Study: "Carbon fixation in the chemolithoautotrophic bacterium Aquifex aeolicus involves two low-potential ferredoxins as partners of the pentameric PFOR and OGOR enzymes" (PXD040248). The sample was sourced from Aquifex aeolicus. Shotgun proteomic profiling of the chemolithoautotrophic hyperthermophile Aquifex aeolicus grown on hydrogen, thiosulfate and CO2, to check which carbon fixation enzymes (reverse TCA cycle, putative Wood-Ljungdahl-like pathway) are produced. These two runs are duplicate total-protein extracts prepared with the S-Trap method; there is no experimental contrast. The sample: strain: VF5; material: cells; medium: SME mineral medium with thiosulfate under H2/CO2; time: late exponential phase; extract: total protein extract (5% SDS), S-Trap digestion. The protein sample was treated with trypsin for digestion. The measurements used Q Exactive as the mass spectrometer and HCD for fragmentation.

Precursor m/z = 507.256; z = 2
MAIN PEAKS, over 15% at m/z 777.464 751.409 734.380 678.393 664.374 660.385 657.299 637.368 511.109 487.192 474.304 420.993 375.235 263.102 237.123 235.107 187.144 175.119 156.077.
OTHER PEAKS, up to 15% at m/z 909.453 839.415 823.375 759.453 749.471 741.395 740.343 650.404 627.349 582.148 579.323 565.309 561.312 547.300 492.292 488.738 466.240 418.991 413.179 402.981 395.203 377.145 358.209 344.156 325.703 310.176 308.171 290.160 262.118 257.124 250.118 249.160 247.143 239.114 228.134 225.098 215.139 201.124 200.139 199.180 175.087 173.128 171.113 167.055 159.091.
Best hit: DFNYVSLR
Reliability: almost certain, 99%
Mods: none
Molecular formula: C46H68N12O14
Bonds covered: 5 of 7
Source protein: UDP-glucose 4-epimerase (galE, O67164)
Peak assignments: 175.119 y1, 235.107 a2, 263.102 b2, 358.209 y3-NH3, 375.235 y3, 377.145 b3, 474.304 y4, 637.368 y5, 734.380 y6-NH3, 751.409 y6